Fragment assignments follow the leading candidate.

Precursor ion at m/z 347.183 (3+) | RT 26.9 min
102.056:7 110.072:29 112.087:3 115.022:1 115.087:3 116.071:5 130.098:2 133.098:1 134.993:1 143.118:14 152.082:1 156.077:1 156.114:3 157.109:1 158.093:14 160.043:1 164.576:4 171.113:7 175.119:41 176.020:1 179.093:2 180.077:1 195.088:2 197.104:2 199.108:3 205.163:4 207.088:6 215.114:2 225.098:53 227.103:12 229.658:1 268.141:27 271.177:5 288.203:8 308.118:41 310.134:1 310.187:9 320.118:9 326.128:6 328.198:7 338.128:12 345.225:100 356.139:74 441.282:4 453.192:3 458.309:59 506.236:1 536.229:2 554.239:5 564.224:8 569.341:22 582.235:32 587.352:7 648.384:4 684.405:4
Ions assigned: imm. E at 102.056, imm. H at 110.072, imm. R-NH3 at 112.087, internal LG-CO at 143.118, y1-H2O at 157.109, y1-NH3 at 158.093, internal LG at 171.113, y1 at 175.119, a2 at 197.104, b2-H2O at 207.088, b2 at 225.098, b4 2+ at 227.103, y4 2+ at 229.658, y2-NH3 at 271.177, y2 at 288.203, y3-NH3 at 328.198, b3-H2O at 338.128, y3 at 345.225, b3 at 356.139, y4-NH3 at 441.282, b4 at 453.192, y4 at 458.309, a5 at 554.239, b5-H2O at 564.224, y5-H2O at 569.341, b5 at 582.235, y5 at 587.352, y6 at 684.405
First choice: HSMPELGLR
How sure: 99%
PTMs: none; Calculated mass: 1038.5280 Da; Share of listed intensity explained: 79%; Cleavages seen: 7 of 8; From protein: Prickle planar cell polarity protein 3 (PRICKLE3, O43900); Protein positions: 436-444; Taxon: Homo sapiens; Residues the ladder does not order: H1-S2

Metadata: Sampled organism(s): Homo sapiens. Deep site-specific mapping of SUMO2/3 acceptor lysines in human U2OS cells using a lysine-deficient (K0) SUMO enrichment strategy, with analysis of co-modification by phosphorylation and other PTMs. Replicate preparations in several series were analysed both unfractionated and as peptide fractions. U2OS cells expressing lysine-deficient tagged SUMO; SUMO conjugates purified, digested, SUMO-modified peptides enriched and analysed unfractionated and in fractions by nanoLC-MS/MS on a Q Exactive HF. Sample details: strain: U2OS; material: cells; method: Q Exactive HF. The digestion used trypsin. Note that fragmentation was by HCD.